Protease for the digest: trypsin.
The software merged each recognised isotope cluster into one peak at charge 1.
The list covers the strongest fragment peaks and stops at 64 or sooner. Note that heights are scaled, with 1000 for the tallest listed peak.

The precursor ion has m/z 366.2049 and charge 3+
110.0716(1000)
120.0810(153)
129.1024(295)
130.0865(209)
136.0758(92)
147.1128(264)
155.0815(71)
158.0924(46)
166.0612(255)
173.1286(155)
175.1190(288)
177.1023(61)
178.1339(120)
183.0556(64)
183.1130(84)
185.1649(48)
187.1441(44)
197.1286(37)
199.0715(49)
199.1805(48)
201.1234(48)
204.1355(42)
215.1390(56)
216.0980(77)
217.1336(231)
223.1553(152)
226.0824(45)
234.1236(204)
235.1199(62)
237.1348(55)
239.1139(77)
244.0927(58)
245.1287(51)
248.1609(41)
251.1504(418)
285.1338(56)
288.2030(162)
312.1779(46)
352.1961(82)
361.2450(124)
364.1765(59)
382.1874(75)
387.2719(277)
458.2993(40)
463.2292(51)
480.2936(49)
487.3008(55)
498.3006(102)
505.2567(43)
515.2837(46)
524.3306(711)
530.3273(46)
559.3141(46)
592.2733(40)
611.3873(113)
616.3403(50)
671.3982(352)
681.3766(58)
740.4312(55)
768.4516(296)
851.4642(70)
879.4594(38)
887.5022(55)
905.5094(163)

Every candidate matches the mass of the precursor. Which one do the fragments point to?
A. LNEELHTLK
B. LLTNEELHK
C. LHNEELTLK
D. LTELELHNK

A = LNEELHTLK.

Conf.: 99%
Peak labels:
147.1128 y1
361.2450 y3
498.3006 y4
611.3873 y5
740.4312 y6
129.1024 y1-H2O
130.0865 y1-NH3
480.2936 y4-H2O
851.4642 y7-H2O
352.1961 internal LHT
110.0716 immonium H